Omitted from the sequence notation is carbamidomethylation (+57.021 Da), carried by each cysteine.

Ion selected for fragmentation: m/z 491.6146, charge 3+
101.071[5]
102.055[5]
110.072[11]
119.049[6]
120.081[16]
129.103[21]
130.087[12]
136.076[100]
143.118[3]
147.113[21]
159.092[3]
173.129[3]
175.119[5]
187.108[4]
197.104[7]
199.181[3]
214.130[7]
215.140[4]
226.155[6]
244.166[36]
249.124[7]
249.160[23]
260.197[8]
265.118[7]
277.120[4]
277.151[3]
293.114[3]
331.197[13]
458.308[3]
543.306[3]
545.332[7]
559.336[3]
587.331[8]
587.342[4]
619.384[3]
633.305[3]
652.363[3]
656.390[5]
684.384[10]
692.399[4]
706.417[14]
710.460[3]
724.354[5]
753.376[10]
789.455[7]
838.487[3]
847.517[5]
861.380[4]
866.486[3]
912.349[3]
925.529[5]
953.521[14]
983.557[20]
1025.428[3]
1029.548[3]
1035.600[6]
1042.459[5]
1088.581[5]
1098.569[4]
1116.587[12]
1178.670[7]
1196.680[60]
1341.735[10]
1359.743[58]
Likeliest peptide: LYGRPPPFTLSPK
Probability correct: 99%
Alternative assignments: none close
Mods: none; Calculated monoisotopic mass: 1471.8187 Da; Share of listed intensity explained: 70%; Source protein: Katanin p60 ATPase-containing subunit A1 (KATNA1, Q38CB9); Location: 309-321; Neutral mass: 1471.822 Da
Peak assignments:
  136.076 imm. Y
  1196.680 y11
  1359.743 y12
  244.166 y2
  249.160 a2
  129.103 y1-18
  147.113 y1
  983.557 y9
  120.081 imm. F
  331.197 y3
  130.087 y1-17
  684.384 b6
  1341.735 y12-18
  587.331 b5
  789.455 y7
  249.124 internal FT
  214.130 y4-17^2
  1178.670 y11-18
  545.332 y5
  226.155 y2-18
  656.390 a6
  692.399 y6
  215.140 internal TL
  1029.548 b9
  559.336 a5
  277.151 b2

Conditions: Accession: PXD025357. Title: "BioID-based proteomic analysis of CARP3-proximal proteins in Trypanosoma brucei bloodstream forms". The sample was obtained from Trypanosoma brucei. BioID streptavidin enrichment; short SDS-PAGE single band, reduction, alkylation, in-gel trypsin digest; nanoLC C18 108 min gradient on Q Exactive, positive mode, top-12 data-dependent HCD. Sample conditions: material: cells; time: bloodstream form. Protease: trypsin. MS used: Q Exactive. Charge deconvolution was applied to those fragments whose charge was readable.